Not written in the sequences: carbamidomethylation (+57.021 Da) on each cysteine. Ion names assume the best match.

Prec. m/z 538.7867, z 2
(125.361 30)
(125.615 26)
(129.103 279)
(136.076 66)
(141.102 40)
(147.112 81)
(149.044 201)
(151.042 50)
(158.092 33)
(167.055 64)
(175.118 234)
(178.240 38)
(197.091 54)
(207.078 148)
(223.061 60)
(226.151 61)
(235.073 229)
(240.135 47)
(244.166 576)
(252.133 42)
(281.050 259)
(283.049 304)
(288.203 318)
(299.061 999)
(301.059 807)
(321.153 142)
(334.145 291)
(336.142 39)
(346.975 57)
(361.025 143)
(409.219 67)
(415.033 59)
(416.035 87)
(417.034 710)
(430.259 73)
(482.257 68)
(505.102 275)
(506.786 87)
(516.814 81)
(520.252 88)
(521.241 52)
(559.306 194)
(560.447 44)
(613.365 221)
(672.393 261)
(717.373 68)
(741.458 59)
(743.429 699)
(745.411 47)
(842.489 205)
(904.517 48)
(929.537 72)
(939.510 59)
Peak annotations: 147.112 (y1), 244.166 (y2), 430.259 (y4), 559.306 (y5), 672.393 (y6), 743.429 (y7), 842.489 (y8), 929.537 (y9), 235.073 (b2), 334.145 (b3), 129.103 (y1-H2O), 207.078 (a2), 506.786 (p-CH4SO 2+)
Peptide candidates: {"M[Oxidation]SVALESVPK": 0.99}
Modified residues: oxidation on M1
Elemental formula: C46H81N11O16S
Calculated monoisotopic mass: 1075.5583 Da
Precursor error: +0.5 ppm
Matched intensity: 34%
Taxon: Trichoplusia ni
Order taken from the database: S7-V8

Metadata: Species in the dataset: Spodoptera frugiperda and Trichoplusia ni. Sample details: strain: High Five; material: cells; extract: tryptic peptides, high pH reversed-phase prefractionated; method: MaxQuant Andromeda peak list, HCD FTMS. Protease: trypsin. Charge deconvolution was applied to those fragments whose charge was readable.